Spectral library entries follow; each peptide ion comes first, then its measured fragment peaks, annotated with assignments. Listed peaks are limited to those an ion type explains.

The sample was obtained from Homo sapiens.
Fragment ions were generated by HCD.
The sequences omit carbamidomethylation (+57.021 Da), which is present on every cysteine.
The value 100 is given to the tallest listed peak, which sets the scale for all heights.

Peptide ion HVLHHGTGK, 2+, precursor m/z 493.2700
110.071:100.0 = imm H
129.102:31.9 = y1-H2O
130.087:7.6 = y1-NH3
147.113:5.6 = y1
159.076:4.1 = int(GT)
204.133:5.4 = y2
209.139:53.8 = a2
237.134:38.2 = b2
332.208:7.6 = b3-H2O
350.220:6.5 = b3
362.202:5.4 = y4
382.702:4.0 = b7-H2O++
388.209:6.1 = int(LHH)
481.252:6.5 = y5-H2O
487.285:5.6 = b4
499.263:18.8 = y5
636.319:4.3 = y6
749.402:27.5 = y7
P(correct): 99%

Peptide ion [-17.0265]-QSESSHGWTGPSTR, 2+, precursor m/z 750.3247
175.119:20.9 = y1
195.088:7.6 = int(HG)
328.114:7.2 = b3
460.251:13.9 = y4
499.742:34.7 = y9++
517.273:39.7 = y5
543.264:7.2 = y10++
618.319:54.4 = y6
621.226:15.0 = b6-H2O
639.238:29.2 = b6
696.257:26.0 = b7
804.401:32.1 = y7
861.420:100.0 = y8
998.479:21.9 = y9
P(correct): 99%

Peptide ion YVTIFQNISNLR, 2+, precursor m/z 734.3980
120.080:4.7 = imm F
136.075:32.4 = imm Y
175.118:7.1 = y1
187.143:19.7 = int(TI-CO)
201.122:1.4 = int(VT)
215.138:7.9 = int(TI)
235.143:47.7 = a2
263.138:30.6 = b2
276.134:6.5 = int(FQ)
288.202:4.1 = y2
346.175:33.9 = b3-H2O
362.206:2.1 = int(TIF)
364.185:29.1 = b3
390.175:3.7 = int(FQN)
402.243:3.7 = y3
422.735:1.4 = y7++
459.260:9.1 = b4-H2O
489.277:23.2 = y4
496.269:4.4 = y8++
503.256:1.9 = int(IFQN)
602.362:12.9 = y5
699.378:2.1 = y6-NH3
716.402:31.5 = y6
826.455:1.9 = y7-H2O
827.436:4.6 = y7-NH3
844.460:39.3 = y7
974.500:3.9 = y8-NH3
991.529:100.0 = y8
1104.614:23.2 = y9
1205.660:49.8 = y10
1304.722:1.9 = y11
P(correct): 99%

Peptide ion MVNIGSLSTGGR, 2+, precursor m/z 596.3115
104.053:20.6 = imm M
175.119:15.1 = y1
200.140:28.0 = int(NI-CO)
203.121:61.4 = a2
214.119:8.1 = int(VN)
228.135:10.7 = int(NI)
231.116:28.9 = b2
345.159:37.0 = b3
477.242:13.1 = y5
590.327:8.8 = y6
677.359:15.1 = y7
716.366:6.1 = y8-H2O
734.379:100.0 = y8
847.460:21.4 = y9
944.480:7.9 = y10-NH3
961.507:43.3 = y10
P(correct): 99%